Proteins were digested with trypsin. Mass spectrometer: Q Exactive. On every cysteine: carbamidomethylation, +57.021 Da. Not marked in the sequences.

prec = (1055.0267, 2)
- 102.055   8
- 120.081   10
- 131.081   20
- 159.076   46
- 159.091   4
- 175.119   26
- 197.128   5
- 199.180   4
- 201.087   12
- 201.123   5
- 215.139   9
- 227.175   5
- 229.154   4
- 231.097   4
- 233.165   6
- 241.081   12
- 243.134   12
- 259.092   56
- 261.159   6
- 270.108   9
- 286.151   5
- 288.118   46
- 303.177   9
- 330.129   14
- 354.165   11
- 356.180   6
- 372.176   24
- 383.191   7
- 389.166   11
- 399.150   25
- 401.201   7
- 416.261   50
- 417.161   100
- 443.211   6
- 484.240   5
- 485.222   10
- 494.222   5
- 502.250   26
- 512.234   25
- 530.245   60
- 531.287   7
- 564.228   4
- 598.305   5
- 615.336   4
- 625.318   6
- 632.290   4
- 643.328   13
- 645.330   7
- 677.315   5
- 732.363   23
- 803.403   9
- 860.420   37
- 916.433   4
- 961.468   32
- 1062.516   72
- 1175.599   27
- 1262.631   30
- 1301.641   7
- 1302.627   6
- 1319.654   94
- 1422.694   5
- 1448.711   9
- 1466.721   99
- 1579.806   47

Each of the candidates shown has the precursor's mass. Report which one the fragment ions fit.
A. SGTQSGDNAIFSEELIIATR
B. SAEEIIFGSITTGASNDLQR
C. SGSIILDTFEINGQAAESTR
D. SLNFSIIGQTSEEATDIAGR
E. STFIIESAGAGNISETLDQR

B, peptide SAEEIIFGSITTGASNDLQR.

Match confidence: 99%
Fragment assignments:
imm E 102.06
imm F 120.08
a2 131.08
b2 159.08
y1 175.12
internal IT-H2O 197.13
internal II-CO 199.18
internal AE 201.09
internal SI 201.12
internal IT 215.14
internal II 227.18
internal EE-CO 231.10
internal IF-CO 233.17
internal EE-H2O 241.08
internal EI 243.13
internal EE 259.09
internal IF 261.16
b3-H2O 270.11
y2-NH3 286.15
b3 288.12
y2 303.18
internal AEE 330.13
internal EEI-H2O 354.17
internal EEI 372.18
a4 389.17
b4-H2O 399.15
y3 416.26
b4 417.16
internal AEEI 443.21
a5 502.25
b5-H2O 512.23
b5 530.25
y4 531.29
a6 615.34
b6-H2O 625.32
b6 643.33
y5 645.33
y6 732.36
y7 803.40
y8 860.42
b9-H2O 916.43
y9 961.47
y10 1062.52
y11 1175.60
y12 1262.63
y13-H2O 1301.64
y13-NH3 1302.63
y13 1319.65
y14-H2O 1448.71
y14 1466.72
y15 1579.81